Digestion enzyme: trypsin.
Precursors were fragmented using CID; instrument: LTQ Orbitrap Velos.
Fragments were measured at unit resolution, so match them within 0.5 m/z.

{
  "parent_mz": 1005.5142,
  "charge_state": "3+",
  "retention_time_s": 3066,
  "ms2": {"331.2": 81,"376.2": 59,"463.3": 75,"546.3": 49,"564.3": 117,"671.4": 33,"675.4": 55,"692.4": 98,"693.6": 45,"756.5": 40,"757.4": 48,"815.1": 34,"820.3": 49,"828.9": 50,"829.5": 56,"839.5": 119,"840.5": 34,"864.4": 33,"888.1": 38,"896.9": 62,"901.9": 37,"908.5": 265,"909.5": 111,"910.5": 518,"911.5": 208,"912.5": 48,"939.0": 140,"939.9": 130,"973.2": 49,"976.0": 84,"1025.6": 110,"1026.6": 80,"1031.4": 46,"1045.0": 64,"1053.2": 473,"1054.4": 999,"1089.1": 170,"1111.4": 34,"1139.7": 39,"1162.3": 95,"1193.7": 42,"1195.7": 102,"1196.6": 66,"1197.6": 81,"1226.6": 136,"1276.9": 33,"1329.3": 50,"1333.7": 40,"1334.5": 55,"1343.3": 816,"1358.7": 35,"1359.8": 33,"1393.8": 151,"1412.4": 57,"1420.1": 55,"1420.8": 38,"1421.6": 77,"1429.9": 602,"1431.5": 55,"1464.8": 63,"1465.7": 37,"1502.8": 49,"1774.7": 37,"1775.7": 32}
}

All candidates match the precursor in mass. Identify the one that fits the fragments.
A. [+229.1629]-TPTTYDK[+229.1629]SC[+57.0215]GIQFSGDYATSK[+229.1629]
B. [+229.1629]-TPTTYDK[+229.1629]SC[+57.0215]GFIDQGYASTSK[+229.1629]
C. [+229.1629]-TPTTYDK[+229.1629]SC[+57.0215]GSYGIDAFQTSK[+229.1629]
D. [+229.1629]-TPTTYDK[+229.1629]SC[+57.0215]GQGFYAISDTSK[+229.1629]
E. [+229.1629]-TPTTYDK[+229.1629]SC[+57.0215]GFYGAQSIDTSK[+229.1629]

The answer is C, [+229.1629]-TPTTYDK[+229.1629]SC[+57.0215]GSYGIDAFQTSK[+229.1629].

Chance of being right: 99%
Fragment assignments: 331.2 -> b1, 376.2 -> y1, 463.3 -> y2, 546.3 -> y3-H2O, 564.3 -> y3, 675.4 -> y4-NH3, 692.4 -> y4, 693.6 -> y4 M+1, 828.9 -> b11++, 839.5 -> y5, 840.5 -> y5 M+1, 908.5 -> b6, 909.5 -> b6 M+1, 910.5 -> y6, 911.5 -> y6 M+1, 939.0 -> b13++, 1025.6 -> y7, 1026.6 -> y7 M+1, 1053.2 -> b15++, 1054.4 -> y15++, 1111.4 -> y16++, 1162.3 -> b17++, 1195.7 -> y9, 1196.6 -> y9 M+1, 1226.6 -> b18++, 1333.7 -> y20-H2O++, 1358.7 -> y10, 1359.8 -> y10 M+1, 1502.8 -> y12